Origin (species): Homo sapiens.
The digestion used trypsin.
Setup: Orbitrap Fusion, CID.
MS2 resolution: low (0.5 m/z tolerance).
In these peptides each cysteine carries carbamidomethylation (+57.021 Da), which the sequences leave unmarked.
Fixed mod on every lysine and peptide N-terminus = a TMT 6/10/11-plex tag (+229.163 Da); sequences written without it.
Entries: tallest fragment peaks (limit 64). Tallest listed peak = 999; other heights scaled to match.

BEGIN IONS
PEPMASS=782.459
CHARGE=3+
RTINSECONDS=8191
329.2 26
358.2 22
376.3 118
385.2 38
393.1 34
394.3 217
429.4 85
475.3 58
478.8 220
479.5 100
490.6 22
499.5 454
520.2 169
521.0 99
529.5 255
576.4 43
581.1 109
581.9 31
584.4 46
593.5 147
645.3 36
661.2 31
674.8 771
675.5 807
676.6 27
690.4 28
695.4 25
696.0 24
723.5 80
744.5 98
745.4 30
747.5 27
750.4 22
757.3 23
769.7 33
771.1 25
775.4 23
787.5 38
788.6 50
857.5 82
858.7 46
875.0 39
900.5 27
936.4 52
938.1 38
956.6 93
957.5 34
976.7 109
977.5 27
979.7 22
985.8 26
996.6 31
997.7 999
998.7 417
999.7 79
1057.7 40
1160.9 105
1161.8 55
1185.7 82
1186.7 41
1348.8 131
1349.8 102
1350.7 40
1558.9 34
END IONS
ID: QPAAFIVTQYPLPNTVK
Match probability: 99%
Runners-up: none
Matched intensity: 75% | Cleavages seen: 14 of 16 | Protein: Receptor-type tyrosine-protein phosphatase kappa (PTPRK, Q15262) | Species: Homo sapiens | Precursor neutral mass: 2344.355 Da | Order not fixed by the main ion series: P2-A4
Peaks accounted for:
376.3: y1
475.3: y2
576.4: y3
690.4: y4
787.5: y5
394.3: y5++
900.5: y6
997.7: y7
499.5: y7++
1160.9: y8
581.1: y8++
695.4: y10++
875.0: y13++
358.2: b1
744.5: b5
857.5: b6
429.4: b6++
956.6: b7
478.8: b7++
1057.7: b8
529.5: b8++
1185.7: b9
593.5: b9++
1348.8: b10
674.8: b10++
723.5: b11++
1558.9: b12
979.7: y7-H2O
520.2: b8-H2O++
584.4: b9-H2O++
771.1: b12-H2O++
976.7: b16-H2O++
745.4: b5 iso1
957.5: b7 iso1
998.7: y7 iso1
1161.8: y8 iso1
1186.7: b9 iso1
1349.8: b10 iso1